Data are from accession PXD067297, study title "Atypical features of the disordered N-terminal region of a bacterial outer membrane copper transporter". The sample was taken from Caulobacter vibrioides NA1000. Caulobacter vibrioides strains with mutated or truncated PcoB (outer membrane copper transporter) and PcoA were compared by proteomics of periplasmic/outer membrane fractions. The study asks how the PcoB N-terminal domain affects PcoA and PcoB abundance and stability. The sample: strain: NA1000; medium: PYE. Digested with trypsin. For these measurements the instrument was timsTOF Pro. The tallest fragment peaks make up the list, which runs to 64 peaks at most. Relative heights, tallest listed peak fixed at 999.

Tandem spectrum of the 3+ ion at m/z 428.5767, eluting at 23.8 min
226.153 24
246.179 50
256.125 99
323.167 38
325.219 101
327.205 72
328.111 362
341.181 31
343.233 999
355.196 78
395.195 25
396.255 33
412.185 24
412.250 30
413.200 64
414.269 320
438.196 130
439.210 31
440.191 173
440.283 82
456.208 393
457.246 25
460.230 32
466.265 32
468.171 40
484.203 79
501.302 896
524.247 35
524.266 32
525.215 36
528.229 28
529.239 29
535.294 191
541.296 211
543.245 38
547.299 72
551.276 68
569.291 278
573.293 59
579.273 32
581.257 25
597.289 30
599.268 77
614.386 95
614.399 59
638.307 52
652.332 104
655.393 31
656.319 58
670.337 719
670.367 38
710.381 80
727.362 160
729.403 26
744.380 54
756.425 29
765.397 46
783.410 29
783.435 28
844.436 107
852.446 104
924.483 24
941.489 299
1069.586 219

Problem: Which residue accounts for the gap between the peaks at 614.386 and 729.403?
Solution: Gap 115.017: aspartate (D), residue mass 115.027.

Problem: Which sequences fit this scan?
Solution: TIKPDDISAPVK, confident

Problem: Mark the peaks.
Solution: 226.153 [internal KP]; 246.179 [y2]; 325.219 [b3-H2O]; 328.111 [internal PDD]; 341.181 [internal KPD]; 343.233 [b3]; 355.196 [internal SAPV]; 414.269 [y4]; 440.283 [b4]; 456.208 [internal KPDD]; 501.302 [y5]; 528.229 [internal PDDIS]; 535.294 [y10^2]; 599.268 [internal PDDISA]; 614.386 [y6]; 652.332 [b6-H2O]; 670.337 [b6]; 729.403 [y7]; 765.397 [b7-H2O]; 783.410 [b7]; 844.436 [y8]; 852.446 [b8-H2O]; 941.489 [b9]; 1069.586 [y10]

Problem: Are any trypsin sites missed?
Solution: No, none.

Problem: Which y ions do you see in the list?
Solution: y2, y4, y5, y6, y7, y8 and y10.

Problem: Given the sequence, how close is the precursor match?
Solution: With a calculated m/z of 428.5784, the error comes to -3.9 ppm.